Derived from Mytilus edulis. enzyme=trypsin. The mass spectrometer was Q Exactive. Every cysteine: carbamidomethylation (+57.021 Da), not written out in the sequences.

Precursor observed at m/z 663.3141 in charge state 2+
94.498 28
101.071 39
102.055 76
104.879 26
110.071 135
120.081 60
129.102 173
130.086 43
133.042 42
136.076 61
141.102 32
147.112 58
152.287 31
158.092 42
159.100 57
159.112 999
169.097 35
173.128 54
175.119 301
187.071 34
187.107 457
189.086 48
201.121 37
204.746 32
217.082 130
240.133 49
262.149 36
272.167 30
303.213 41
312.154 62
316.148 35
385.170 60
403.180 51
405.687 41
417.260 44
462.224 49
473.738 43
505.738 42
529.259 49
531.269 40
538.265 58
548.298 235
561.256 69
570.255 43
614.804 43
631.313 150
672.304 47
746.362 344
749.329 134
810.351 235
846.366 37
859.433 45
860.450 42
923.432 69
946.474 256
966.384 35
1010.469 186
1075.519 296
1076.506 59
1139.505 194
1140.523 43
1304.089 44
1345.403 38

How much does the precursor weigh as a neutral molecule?
The calculation (m/z − 1.00728) × 2 returns 1324.614 Da.

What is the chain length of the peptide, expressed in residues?
The peptide is 11 residues long.

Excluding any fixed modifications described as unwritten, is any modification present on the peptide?
Yes. To report: oxidation on M6.

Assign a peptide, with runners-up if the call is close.
SVESIM[+15.9949]DMNKR - near certain, 99%

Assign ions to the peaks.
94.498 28 unassigned
101.071 39 unassigned
102.055 76 immonium E
104.879 26 unassigned
110.071 135 unassigned
120.081 60 unassigned
129.102 173 unassigned
130.086 43 unassigned
133.042 42 unassigned
136.076 61 unassigned
141.102 32 unassigned
147.112 58 unassigned
152.287 31 unassigned
158.092 42 y1-NH3
159.100 57 unassigned
159.112 999 a2
169.097 35 b2-H2O
173.128 54 internal-SI-CO
175.119 301 y1
187.071 34 unassigned
187.107 457 b2
189.086 48 internal-ES-CO
201.121 37 internal-SI
204.746 32 unassigned
217.082 130 internal-ES
240.133 49 unassigned
262.149 36 unassigned
272.167 30 unassigned
303.213 41 y2
312.154 62 unassigned
316.148 35 b3
385.170 60 b4-H2O
403.180 51 b4
405.687 41 y6(2+)
417.260 44 y3
462.224 49 y7(2+)
473.738 43 y8-CH4SO(2+)
505.738 42 y8(2+)
529.259 49 unassigned
531.269 40 y4-NH3
538.265 58 y9-CH4SO(2+)
548.298 235 y4
561.256 69 y9-H2O(2+)
570.255 43 y9(2+)
614.804 43 unassigned
631.313 150 precursor-CH4SO(2+)
672.304 47 unassigned
746.362 344 y6-CH4SO
749.329 134 unassigned
810.351 235 y6
846.366 37 unassigned
859.433 45 unassigned
860.450 42 unassigned
923.432 69 y7
946.474 256 y8-CH4SO
966.384 35 unassigned
1010.469 186 y8
1075.519 296 y9-CH4SO
1076.506 59 unassigned
1139.505 194 y9
1140.523 43 unassigned
1304.089 44 unassigned
1345.403 38 unassigned